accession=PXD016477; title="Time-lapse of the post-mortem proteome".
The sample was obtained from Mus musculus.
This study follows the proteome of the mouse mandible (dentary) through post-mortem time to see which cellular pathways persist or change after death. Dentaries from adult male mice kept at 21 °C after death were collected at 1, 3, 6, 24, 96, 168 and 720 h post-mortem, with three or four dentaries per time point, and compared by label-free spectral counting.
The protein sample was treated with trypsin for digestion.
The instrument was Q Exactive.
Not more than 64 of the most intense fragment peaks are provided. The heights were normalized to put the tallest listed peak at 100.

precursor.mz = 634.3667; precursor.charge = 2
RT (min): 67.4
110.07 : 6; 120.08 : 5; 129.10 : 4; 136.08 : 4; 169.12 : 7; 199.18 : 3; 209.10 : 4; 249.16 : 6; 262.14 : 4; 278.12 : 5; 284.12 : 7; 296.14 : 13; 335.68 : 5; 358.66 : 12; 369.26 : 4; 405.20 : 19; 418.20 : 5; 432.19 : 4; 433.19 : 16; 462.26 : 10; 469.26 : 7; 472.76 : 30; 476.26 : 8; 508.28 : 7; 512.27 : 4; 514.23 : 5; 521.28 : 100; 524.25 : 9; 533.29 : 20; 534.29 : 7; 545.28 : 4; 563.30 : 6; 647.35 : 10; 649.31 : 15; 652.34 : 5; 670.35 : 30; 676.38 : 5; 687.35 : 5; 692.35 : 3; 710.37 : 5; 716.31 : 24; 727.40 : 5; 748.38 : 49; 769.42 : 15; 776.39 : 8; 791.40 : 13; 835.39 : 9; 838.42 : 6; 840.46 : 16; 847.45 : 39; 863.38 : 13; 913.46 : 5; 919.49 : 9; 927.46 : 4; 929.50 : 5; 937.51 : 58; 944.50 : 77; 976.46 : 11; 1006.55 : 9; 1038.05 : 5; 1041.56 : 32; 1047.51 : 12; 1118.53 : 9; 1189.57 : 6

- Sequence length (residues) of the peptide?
  12 residues in total.

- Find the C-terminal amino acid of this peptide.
  Lysine (K).

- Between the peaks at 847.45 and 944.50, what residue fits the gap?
  The separation is 97.05, consistent with proline (P) at residue mass 97.05.

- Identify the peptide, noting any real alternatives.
  LLPPVVDTTQGK 99%

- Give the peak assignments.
  y5 at 534.29, y6 at 649.31, y7 at 748.38, y8 at 847.45, y9 at 944.50, y9^2 at 472.76, y10 at 1041.56, y10^2 at 521.28, y1-H2O at 129.10, y10-H2O^2 at 512.27, a2 at 199.18, internal-PPVVD at 508.28

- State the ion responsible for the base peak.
  m/z 521.28 is identified as y10^2, representing the last 10 residues (PPVVDTTQGK), charge 2+.